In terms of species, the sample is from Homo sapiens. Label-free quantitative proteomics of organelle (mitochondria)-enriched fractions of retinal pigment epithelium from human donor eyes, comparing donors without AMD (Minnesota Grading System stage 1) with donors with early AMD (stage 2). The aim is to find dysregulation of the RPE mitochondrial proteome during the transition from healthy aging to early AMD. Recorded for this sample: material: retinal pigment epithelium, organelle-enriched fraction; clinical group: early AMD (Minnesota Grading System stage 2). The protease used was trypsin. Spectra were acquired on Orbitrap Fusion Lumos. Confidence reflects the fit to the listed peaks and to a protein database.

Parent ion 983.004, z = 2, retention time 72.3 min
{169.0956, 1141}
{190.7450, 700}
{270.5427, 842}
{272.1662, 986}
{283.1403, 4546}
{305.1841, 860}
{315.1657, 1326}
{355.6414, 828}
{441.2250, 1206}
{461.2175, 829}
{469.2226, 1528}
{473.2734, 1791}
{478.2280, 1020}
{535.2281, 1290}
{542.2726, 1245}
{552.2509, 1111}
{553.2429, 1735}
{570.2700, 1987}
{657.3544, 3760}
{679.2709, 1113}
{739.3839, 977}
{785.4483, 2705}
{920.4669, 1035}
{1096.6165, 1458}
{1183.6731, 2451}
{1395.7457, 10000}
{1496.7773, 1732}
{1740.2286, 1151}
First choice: PANWTPDSPTIKPSPAASK
Reliability: 99%
Formula: C88H137N23O28 | Calculated monoisotopic mass: 1964.0003 Da | Explained intensity: 76% | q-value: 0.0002 | Source protein: Thioredoxin-dependent peroxide reductase, mitochondrial (PRDX3, P30048) | Residues: 230-248 | Cleavage: one end was not made by the enzyme | Stretches of unproven order: P1-A2, P6-D7, P9-I11, P13-S14, P15-A16, A17-K19
Marked peaks: [(305.1841, "y3"), (473.2734, "y5"), (657.3544, "y7"), (785.4483, "y8"), (1096.6165, "y11"), (1183.6731, "y12"), (1395.7457, "y14"), (1496.7773, "y15"), (169.0956, "b2"), (283.1403, "b3"), (469.2226, "b4"), (570.2700, "b5"), (552.2509, "b5-H2O"), (553.2429, "b5-NH3"), (441.2250, "a4"), (542.2726, "a5")]